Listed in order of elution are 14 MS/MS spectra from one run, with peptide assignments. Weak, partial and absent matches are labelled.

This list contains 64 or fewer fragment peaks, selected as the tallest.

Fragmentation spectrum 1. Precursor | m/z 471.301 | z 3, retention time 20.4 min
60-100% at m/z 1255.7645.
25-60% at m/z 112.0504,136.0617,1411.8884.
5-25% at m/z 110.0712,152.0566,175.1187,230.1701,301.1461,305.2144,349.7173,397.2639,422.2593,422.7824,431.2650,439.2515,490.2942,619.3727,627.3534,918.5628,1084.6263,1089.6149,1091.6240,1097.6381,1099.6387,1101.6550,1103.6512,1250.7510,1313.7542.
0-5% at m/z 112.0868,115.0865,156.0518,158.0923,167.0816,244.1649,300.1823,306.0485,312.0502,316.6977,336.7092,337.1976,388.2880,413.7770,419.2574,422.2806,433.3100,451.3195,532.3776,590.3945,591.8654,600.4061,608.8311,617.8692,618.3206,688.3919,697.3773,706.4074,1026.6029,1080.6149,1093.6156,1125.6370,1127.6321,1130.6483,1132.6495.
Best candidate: (tmtpro)-KGESVK(tmtpro)R - 0.35 or K(tmtpro)GESVK(tmtpro)R - 0.30 or something else - 0.35
Too few site-determining ions to place the modification firmly.
Precursor neutral mass: 1410.881 Da
Interpreted peaks, assuming the first: [(175.1187, "y1"), (397.2639, "y4²⁺"), (490.2942, "y6²⁺"), (433.3100, "b1"), (619.3727, "b3"), (706.4074, "b4"), (158.0923, "y1-NH3"), (590.3945, "y2-NH3"), (688.3919, "b4-H2O"), (1411.8884, "precursor"), (112.0868, "immonium R-NH3"), (305.2144, "intact tag")]

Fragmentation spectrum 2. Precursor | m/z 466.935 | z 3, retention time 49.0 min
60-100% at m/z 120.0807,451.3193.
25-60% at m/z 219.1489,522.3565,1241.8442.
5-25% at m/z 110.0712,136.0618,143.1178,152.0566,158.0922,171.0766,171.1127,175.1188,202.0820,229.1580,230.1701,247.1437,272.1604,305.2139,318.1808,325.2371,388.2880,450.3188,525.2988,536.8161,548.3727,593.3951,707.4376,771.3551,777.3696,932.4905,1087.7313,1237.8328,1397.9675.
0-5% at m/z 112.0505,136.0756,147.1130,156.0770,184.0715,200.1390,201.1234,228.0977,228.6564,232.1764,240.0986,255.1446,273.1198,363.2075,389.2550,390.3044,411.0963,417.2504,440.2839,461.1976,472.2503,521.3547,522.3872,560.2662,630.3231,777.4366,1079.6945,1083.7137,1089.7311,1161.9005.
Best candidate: FVAVTSSNAAK(tmtpro) - 0.99
Mods: a TMTpro tag on K11; Calculated monoisotopic mass: 1397.7839 Da; Precursor neutral mass: 1397.783 Da; Order not fixed by the main ion series: F1-V2, T5-S7
Interpreted peaks: [(451.3193, "y1"), (522.3565, "y2"), (593.3951, "y3"), (707.4376, "y4"), (247.1437, "b2"), (318.1808, "b3"), (417.2504, "b4"), (777.4366, "y5-NH3"), (219.1489, "a2"), (389.2550, "a4"), (143.1178, "VA-CO internal"), (171.1127, "VA internal"), (184.0715, "SN-H2O internal"), (201.1234, "VT internal"), (202.0820, "SN internal"), (272.1604, "AVT internal"), (273.1198, "SNA internal"), (120.0807, "immonium F"), (305.2139, "intact tag")]

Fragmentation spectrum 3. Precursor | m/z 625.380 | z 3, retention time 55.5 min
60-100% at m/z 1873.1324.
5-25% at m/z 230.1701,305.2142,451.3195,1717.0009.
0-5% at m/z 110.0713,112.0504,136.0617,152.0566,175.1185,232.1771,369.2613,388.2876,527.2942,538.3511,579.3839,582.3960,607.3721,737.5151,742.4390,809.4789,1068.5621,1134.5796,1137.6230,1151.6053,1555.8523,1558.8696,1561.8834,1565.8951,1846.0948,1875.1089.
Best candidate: (tmtpro)-K(tmtpro)PS(-h2o)SAAYQK(tmtpro) - 0.20 or (tmtpro)-K(tmtpro)PSS(-h2o)AAYQK(tmtpro) - 0.20 or something else - 0.60
Too few site-determining ions to place the modification firmly.
Precursor neutral mass: 1873.118 Da
Interpreted peaks, assuming the first: [(451.3195, "y1"), (579.3839, "y2"), (742.4390, "y3"), (1137.6230, "y8"), (737.5151, "b1"), (369.2613, "b1²⁺"), (305.2142, "intact tag")]

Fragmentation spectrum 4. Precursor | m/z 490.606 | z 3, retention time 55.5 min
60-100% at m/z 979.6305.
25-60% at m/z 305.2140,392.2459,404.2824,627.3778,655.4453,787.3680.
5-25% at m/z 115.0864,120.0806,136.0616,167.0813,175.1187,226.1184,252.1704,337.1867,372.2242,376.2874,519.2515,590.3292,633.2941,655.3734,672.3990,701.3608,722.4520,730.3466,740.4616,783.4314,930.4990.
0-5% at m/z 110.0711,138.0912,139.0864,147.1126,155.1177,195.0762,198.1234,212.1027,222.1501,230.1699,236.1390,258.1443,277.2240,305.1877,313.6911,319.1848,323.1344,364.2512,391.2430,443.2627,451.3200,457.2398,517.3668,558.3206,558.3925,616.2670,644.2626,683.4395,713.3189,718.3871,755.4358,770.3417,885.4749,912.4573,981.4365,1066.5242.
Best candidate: (tmtpro)-VIS(-h2o)PGPNSQER - 0.90
Mods: a TMTpro tag on the N-terminus and dehydration on S3; Calculated monoisotopic mass: 1468.7959 Da; Precursor neutral mass: 1468.796 Da; Order not fixed by the main ion series: S3-P4, S8-E10
Interpreted peaks: [(175.1187, "y1"), (519.2515, "y4"), (633.2941, "y5"), (730.3466, "y6"), (787.3680, "y7"), (1066.5242, "y10"), (404.2824, "b1"), (517.3668, "b2"), (683.4395, "b4"), (740.4616, "b5"), (616.2670, "y5-NH3"), (713.3189, "y6-NH3"), (770.3417, "y7-NH3"), (722.4520, "b5-H2O"), (376.2874, "a1"), (558.3925, "a3"), (655.4453, "a4"), (337.1867, "IS(-h2o)PG internal"), (305.2140, "intact tag")]

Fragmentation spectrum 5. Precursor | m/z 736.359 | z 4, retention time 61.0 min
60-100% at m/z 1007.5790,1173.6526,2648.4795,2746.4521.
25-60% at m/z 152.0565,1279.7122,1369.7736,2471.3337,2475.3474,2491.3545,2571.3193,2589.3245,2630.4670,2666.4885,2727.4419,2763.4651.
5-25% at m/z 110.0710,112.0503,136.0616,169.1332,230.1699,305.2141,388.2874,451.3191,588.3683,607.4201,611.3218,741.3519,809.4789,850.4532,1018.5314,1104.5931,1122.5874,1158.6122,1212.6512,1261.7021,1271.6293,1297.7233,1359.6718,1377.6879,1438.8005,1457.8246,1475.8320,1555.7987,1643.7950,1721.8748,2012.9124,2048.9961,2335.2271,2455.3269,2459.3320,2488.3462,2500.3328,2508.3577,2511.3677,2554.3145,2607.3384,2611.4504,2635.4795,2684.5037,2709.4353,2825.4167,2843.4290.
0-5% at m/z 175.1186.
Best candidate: (tmtpro)-TS(ph)SK(tmtpro)ESS(ph)PVPS(ph)PTSDRK(tmtpro) - 0.25 or (tmtpro)-TSS(ph)K(tmtpro)ESS(ph)PVPS(ph)PTSDRK(tmtpro) - 0.15 or (tmtpro)-T(ph)SSK(tmtpro)ESS(ph)PVPS(ph)PTSDRK(tmtpro) - 0.10 or something else - 0.50
Too few site-determining ions to place the modification firmly.
Precursor neutral mass: 2941.407 Da
Interpreted peaks, assuming the first: [(451.3191, "y1"), (607.4201, "y2"), (809.4789, "y4"), (1007.5790, "y6"), (1271.6293, "y8"), (611.3218, "b5²⁺"), (1173.6526, "y8-H3PO4"), (1369.7736, "y10-H3PO4"), (1377.6879, "b7-H3PO4"), (305.2141, "intact tag")]

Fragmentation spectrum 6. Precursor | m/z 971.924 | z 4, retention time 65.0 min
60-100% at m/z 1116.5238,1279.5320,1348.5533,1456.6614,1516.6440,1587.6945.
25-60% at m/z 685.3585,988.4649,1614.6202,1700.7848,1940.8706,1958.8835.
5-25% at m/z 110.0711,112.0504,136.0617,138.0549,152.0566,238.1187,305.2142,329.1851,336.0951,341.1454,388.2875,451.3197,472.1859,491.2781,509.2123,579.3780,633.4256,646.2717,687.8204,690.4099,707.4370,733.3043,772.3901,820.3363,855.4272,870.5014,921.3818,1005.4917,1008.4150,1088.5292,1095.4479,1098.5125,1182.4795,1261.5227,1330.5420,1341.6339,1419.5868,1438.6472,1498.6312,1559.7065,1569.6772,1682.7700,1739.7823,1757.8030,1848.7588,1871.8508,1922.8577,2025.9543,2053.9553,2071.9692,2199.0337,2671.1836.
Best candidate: (tmtpro)-AN(deam)GHSTDQPQDMLGNSLQAPAS(ph)PSSSTSSHC(cam)SSR - 0.90
Mods: a TMTpro tag on the N-terminus, deamidation on N2, phosphorylation on S22 and carbamidomethylation on C31; Calculated monoisotopic mass: 3883.6699 Da; Precursor neutral mass: 3883.667 Da; Order not fixed by the main ion series: A1-N2, G3-H4, T6-D7, P9-Q10, Q18-A19, P20-S22, C31-R34
Interpreted peaks: [(509.2123, "y4"), (646.2717, "y5"), (733.3043, "y6"), (820.3363, "y7"), (921.3818, "y8"), (1008.4150, "y9"), (1095.4479, "y10"), (1182.4795, "y11"), (1279.5320, "y12"), (1614.6202, "y15"), (491.2781, "b2"), (685.3585, "b4"), (772.3901, "b5"), (988.4649, "b7"), (1116.5238, "b8"), (1341.6339, "b10"), (1456.6614, "b11"), (1587.6945, "b12"), (1700.7848, "b13"), (1757.8030, "b14"), (1871.8508, "b15"), (1958.8835, "b16"), (2071.9692, "b17"), (1261.5227, "y12-H2O"), (1348.5533, "y13-H3PO4"), (1419.5868, "y14-H3PO4"), (1516.6440, "y15-H3PO4"), (2671.1836, "y26-H3PO4"), (855.4272, "b6-H2O"), (1098.5125, "b8-H2O"), (1438.6472, "b11-H2O"), (1569.6772, "b12-H2O"), (1682.7700, "b13-H2O"), (1739.7823, "b14-H2O"), (1940.8706, "b16-H2O"), (2053.9553, "b17-H2O"), (1088.5292, "a8"), (1559.7065, "a12"), (336.0951, "PAS(ph) internal"), (341.1454, "DQP internal"), (472.1859, "PQDM internal"), (110.0711, "immonium H"), (305.2142, "intact tag")]

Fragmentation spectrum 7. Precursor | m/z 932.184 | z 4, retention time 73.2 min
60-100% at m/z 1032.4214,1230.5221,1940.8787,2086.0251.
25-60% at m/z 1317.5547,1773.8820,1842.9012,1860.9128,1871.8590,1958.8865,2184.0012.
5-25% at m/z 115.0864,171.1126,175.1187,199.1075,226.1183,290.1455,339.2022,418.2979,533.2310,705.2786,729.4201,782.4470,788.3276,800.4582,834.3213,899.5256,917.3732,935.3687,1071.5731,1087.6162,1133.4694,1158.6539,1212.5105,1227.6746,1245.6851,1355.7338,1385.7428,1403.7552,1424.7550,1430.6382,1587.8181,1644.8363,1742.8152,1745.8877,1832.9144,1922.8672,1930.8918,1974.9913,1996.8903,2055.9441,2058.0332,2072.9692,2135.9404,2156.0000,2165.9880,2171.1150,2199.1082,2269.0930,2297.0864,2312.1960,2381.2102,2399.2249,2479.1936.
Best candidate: (tmtpro)-RPAASSAAAASASASS(ph)PAGGGGEAQELLEHC(cam)GVC(cam)R via the M+1 peak - 0.40 or (tmtpro)-RPAASSAAAASASAS(ph)SPAGGGGEAQELLEHC(cam)GVC(cam)R via the M+1 peak - 0.15 or something else - 0.45
Too few site-determining ions to place the modification firmly.
Precursor neutral mass: 3724.707 Da (M+1 peak)
Interpreted peaks, assuming the first: [(175.1187, "y1"), (788.3276, "y6"), (917.3732, "y7"), (1996.8903, "y19"), (1087.6162, "b9"), (1158.6539, "b10"), (1245.6851, "b11"), (1403.7552, "b13"), (1227.6746, "b11-H2O"), (1385.7428, "b13-H2O")]

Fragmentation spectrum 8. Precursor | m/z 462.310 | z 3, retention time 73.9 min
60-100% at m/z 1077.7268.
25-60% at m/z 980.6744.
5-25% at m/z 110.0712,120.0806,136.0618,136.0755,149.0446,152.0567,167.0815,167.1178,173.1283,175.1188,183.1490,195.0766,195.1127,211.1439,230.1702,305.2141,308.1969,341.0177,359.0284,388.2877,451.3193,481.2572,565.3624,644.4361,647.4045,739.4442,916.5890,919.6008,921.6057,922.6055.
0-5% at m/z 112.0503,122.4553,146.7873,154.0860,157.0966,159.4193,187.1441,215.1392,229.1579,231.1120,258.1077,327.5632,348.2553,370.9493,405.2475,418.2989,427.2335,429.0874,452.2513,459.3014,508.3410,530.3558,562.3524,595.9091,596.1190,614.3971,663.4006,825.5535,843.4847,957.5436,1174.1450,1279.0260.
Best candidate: IPPPK(tmtpro)PK(tmtpro) - 0.65 or something else - 0.35
Precursor neutral mass: 1383.908 Da
Interpreted peaks: [(451.3193, "y1"), (980.6744, "y3"), (1077.7268, "y4"), (211.1439, "b2"), (308.1969, "b3"), (405.2475, "b4"), (916.5890, "b6-H2O"), (183.1490, "a2"), (305.2141, "intact tag")]

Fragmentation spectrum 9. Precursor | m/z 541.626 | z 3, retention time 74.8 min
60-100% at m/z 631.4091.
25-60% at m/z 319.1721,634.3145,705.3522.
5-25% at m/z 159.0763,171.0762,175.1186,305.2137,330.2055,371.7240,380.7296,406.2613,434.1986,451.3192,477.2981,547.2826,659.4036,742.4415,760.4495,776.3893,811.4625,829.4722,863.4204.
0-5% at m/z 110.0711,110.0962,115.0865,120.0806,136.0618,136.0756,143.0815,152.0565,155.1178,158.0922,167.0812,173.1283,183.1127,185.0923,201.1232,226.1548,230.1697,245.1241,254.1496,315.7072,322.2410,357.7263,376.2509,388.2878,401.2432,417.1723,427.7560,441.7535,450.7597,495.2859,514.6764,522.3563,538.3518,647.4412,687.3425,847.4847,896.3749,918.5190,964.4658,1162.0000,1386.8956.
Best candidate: (tmtpro)-TAS(-h2o)LTSAASIDGSR - 0.90
Mods: a TMTpro tag on the N-terminus and dehydration on S3; Calculated monoisotopic mass: 1621.8596 Da; Precursor neutral mass: 1621.856 Da; Order not fixed by the main ion series: S3-L4, G12-S13
Interpreted peaks: [(175.1186, "y1"), (319.1721, "y3"), (434.1986, "y4"), (547.2826, "y5"), (634.3145, "y6"), (705.3522, "y7"), (776.3893, "y8"), (863.4204, "y9"), (964.4658, "y10"), (406.2613, "b1"), (477.2981, "b2"), (659.4036, "b4"), (760.4495, "b5"), (847.4847, "b6"), (918.5190, "b7"), (158.0922, "y1-NH3"), (245.1241, "y2-NH3"), (417.1723, "y4-NH3"), (687.3425, "y7-H2O"), (742.4415, "b5-H2O"), (829.4722, "b6-H2O"), (631.4091, "a4"), (115.0865, "AA-CO internal"), (143.0815, "AA internal"), (155.1178, "S(-h2o)L-CO internal"), (159.0763, "SA internal"), (173.1283, "SI-CO internal"), (183.1127, "S(-h2o)L internal"), (201.1232, "SI internal"), (254.1496, "AS(-h2o)L internal"), (305.2137, "intact tag")]

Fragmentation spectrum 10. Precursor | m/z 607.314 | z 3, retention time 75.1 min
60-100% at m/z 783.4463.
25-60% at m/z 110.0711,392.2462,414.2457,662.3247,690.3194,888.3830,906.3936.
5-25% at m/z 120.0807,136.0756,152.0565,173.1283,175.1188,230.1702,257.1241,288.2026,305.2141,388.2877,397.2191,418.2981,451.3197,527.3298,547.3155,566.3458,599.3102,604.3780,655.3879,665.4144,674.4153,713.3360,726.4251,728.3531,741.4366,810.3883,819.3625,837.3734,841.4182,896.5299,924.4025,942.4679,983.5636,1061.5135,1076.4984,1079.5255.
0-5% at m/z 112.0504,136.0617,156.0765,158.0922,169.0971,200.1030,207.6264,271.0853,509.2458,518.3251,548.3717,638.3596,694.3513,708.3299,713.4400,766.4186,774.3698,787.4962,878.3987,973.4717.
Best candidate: (tmtpro)-SS(-h2o)SC(cam)ESLGAQLPAAR - 0.45 or (tmtpro)-SSS(-h2o)C(cam)ESLGAQLPAAR - 0.45
Too few site-determining ions to place the modification firmly.
Precursor neutral mass: 1818.920 Da
Interpreted peaks, assuming the first: [(175.1188, "y1"), (414.2457, "y4"), (207.6264, "y4²⁺"), (527.3298, "y5"), (655.3879, "y6"), (726.4251, "y7"), (783.4463, "y8"), (896.5299, "y9"), (983.5636, "y10"), (392.2462, "b1"), (708.3299, "b4"), (837.3734, "b5"), (924.4025, "b6"), (158.0922, "y1-NH3"), (397.2191, "y4-NH3"), (638.3596, "y6-NH3"), (766.4186, "y8-NH3"), (690.3194, "b4-H2O"), (819.3625, "b5-H2O"), (906.3936, "b6-H2O"), (1076.4984, "b8-H2O"), (169.0971, "PA internal"), (200.1030, "AQ internal"), (257.1241, "GAQ internal"), (305.2141, "intact tag")]

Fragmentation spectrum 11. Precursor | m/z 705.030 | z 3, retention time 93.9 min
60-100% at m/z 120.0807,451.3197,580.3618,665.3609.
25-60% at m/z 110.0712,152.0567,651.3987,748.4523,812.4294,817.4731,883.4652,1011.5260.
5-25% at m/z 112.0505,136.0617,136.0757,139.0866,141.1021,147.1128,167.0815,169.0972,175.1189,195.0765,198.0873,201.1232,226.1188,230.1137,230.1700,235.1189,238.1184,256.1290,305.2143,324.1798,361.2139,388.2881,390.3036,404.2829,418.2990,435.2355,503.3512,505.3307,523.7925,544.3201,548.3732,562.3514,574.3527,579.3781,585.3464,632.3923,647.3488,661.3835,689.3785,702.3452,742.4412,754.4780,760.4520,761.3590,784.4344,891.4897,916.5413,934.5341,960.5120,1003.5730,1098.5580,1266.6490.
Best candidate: (tmtpro)-LSC(cam)FAQSVS(ph)PAEK(tmtpro) via the M+1 peak - 0.99
Mods: a TMTpro tag on the N-terminus, carbamidomethylation on C3, phosphorylation on S9 and a TMTpro tag on K13; Calculated monoisotopic mass: 2111.0619 Da; Precursor neutral mass: 2112.068 Da (M+1 peak); Order not fixed by the main ion series: V8-S9
Interpreted peaks: [(451.3197, "y1"), (580.3618, "y2"), (651.3987, "y3"), (748.4523, "y4"), (418.2990, "b1"), (505.3307, "b2"), (665.3609, "b3"), (812.4294, "b4"), (883.4652, "b5"), (1011.5260, "b6"), (1098.5580, "b7"), (562.3514, "y2-H2O"), (817.4731, "y5-H3PO4"), (916.5413, "y6-H3PO4"), (1003.5730, "y7-H3PO4"), (647.3488, "b3-H2O"), (1266.6490, "b9-H3PO4"), (390.3036, "a1"), (784.4344, "a4"), (141.1021, "PA-CO internal"), (169.0972, "PA internal"), (120.0807, "immonium F"), (305.2143, "intact tag")]

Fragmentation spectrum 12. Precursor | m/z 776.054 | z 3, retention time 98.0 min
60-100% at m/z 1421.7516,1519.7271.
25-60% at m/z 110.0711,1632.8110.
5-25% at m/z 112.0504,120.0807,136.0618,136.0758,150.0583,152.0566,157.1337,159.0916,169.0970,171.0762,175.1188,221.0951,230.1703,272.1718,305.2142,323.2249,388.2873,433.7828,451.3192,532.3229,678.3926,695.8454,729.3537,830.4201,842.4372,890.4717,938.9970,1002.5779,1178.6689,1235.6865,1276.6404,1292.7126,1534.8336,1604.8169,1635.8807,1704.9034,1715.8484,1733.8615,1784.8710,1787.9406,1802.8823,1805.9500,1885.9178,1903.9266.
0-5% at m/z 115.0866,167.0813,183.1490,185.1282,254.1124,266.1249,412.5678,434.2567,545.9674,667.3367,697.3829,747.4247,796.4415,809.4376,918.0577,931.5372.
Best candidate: (tmtpro)-EK(tmtpro)S(ph)QDGGELTSTALAM - 0.99
Mods: a TMTpro tag on the N-terminus, a TMTpro tag on K2 and phosphorylation on S3; Calculated monoisotopic mass: 2325.1420 Da; Precursor neutral mass: 2325.140 Da; Order not fixed by the main ion series: S3-D5, S11-L14
Interpreted peaks: [(150.0583, "y1"), (221.0951, "y2"), (434.2567, "b1"), (433.7828, "b2²⁺"), (1276.6404, "b5"), (667.3367, "b6²⁺"), (695.8454, "b7²⁺"), (1519.7271, "b8"), (1632.8110, "b9"), (1733.8615, "b10"), (532.3229, "b4-H3PO4²⁺"), (1178.6689, "b5-H3PO4"), (1235.6865, "b6-H3PO4"), (1292.7126, "b7-H3PO4"), (1421.7516, "b8-H3PO4"), (1534.8336, "b9-H3PO4"), (1635.8807, "b10-H3PO4"), (1715.8484, "b10-H2O"), (1802.8823, "b11-H2O"), (1903.9266, "b12-H2O"), (1604.8169, "a9"), (157.1337, "AL-CO internal"), (185.1282, "AL internal"), (305.2142, "intact tag")]

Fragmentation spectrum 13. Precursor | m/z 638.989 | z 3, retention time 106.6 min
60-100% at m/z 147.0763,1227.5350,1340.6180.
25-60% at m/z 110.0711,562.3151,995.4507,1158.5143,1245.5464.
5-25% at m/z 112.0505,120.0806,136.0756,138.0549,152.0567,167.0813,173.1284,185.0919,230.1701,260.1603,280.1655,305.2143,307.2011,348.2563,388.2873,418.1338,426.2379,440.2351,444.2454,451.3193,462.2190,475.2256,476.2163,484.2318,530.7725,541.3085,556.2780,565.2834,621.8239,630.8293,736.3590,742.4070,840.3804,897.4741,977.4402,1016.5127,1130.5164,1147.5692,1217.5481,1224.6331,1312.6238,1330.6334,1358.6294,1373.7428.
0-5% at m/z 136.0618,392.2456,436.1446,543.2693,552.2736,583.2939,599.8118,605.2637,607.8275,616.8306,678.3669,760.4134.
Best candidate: (tmtpro)-STS(ph)PTHYSLLPSLQ - 0.85 or (tmtpro)-ST(ph)SPTHYSLLPSLQ - 0.15
Too few site-determining ions to place the modification firmly.
Mods: a TMTpro tag on the N-terminus and phosphorylation on S3; Calculated monoisotopic mass: 1913.9460 Da; Precursor neutral mass: 1913.945 Da; Order not fixed by the main ion series: T2-H6, P11-S12
Interpreted peaks, assuming the first: [(147.0763, "y1"), (260.1603, "y2"), (444.2454, "y4"), (392.2456, "b1"), (995.4507, "b6"), (1158.5143, "b7"), (1245.5464, "b8"), (1358.6294, "b9"), (736.3590, "b10²⁺"), (426.2379, "y4-H2O"), (562.3151, "b3-H3PO4"), (760.4134, "b5-H3PO4"), (840.3804, "b5-H2O"), (897.4741, "b6-H3PO4"), (977.4402, "b6-H2O"), (530.7725, "b7-H3PO4²⁺"), (1147.5692, "b8-H3PO4"), (1227.5350, "b8-H2O"), (1340.6180, "b9-H2O"), (630.8293, "b9-H3PO4²⁺"), (1373.7428, "b10-H3PO4"), (1130.5164, "a7"), (1217.5481, "a8"), (1330.6334, "a9"), (167.0813, "PS-H2O internal"), (185.0919, "PS internal"), (110.0711, "immonium H"), (136.0756, "immonium Y"), (305.2143, "intact tag")]

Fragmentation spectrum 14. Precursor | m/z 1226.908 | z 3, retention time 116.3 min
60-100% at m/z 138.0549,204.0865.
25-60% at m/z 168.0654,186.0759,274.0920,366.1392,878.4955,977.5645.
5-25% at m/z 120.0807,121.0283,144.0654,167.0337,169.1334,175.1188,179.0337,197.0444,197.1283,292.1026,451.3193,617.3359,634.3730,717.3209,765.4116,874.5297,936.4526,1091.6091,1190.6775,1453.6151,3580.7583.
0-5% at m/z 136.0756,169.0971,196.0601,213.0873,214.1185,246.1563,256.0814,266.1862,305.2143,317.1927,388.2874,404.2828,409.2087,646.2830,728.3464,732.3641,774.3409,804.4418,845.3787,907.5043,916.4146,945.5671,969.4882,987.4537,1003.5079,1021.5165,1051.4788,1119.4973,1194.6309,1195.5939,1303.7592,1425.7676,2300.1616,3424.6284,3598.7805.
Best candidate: (tmtpro)-VTEMLVNVLSIC(cam)SDDELMTEGEDQFDVGSAA - 0.90
Mods: a TMTpro tag on the N-terminus and carbamidomethylation on C12; Calculated monoisotopic mass: 3677.6959 Da; Precursor neutral mass: 3677.702 Da; Order not fixed by the main ion series: T2-E3, S10-A31
Interpreted peaks: [(404.2828, "b1"), (634.3730, "b3"), (765.4116, "b4"), (878.4955, "b5"), (977.5645, "b6"), (1091.6091, "b7"), (1190.6775, "b8"), (1303.7592, "b9"), (120.0807, "immonium F"), (305.2143, "intact tag")]

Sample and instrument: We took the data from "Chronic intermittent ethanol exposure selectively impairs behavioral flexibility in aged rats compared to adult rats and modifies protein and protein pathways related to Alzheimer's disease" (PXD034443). Taxon: Rattus norvegicus. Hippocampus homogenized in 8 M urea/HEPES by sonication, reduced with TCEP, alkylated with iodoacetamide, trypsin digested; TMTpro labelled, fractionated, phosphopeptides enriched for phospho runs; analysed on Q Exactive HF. Sample conditions: material: hippocampus; time: young adult (8 weeks old at start); extract: phosphopeptide enrichment; tmt mix: ethanol gavage and water gavage rats; fraction: 10. Proteins were digested with trypsin. What were the spectra measured on? Q Exactive HF.